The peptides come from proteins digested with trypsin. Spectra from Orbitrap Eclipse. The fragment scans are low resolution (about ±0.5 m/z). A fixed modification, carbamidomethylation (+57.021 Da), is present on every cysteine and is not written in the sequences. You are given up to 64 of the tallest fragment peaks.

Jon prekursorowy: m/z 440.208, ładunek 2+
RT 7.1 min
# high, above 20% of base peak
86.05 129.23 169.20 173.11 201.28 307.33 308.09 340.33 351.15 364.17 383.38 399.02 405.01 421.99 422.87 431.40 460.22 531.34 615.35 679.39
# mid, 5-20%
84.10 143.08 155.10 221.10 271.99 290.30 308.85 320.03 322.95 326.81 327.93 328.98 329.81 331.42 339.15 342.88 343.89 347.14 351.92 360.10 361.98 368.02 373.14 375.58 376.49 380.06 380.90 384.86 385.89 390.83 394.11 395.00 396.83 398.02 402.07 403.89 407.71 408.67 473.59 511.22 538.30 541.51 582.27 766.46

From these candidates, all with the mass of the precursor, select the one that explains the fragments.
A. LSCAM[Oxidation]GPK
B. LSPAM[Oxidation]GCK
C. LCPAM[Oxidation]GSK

B
Matched b and y ions: 5 for A, 9 for B and 2 for C.

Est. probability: 0.99
Explained peaks: 307.33: y2 +CK; 364.17: y3 +G; 511.22: y4 +M[Oxidation]; 582.27: y5 +A; 679.39: y6 +P; 340.33: y6²⁺; 766.46: y7 +S; 201.28: b2 +LS; 129.23: y1-H2O; 431.40: precursor-H2O²⁺